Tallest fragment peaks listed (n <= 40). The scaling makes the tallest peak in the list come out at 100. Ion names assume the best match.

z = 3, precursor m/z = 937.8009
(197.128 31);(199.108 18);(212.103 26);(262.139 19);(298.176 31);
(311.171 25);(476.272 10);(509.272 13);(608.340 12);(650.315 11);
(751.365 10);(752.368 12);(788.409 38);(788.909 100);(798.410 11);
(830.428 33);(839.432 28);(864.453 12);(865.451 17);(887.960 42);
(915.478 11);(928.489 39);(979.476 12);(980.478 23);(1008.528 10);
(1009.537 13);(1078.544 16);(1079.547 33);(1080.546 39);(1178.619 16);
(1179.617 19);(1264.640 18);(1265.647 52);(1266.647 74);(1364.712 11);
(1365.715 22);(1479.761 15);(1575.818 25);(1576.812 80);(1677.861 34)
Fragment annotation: 798.410 is y8 | 1008.528 is y10-NH3
Shortlist:
* VTYVLDKN[+0.9840]GVVTSMYDNLLDGAAHSK: 25%

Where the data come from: Organism(s): Ectocarpus siliculosus. Recorded for this sample: strain: Ec32; material: histones from isolated nuclei; extract: acid-extracted histones, SDS-PAGE gel band, protease digest. Digestion enzyme: trypsin. Instrument: Q Exactive HF-X (fragmentation by HCD).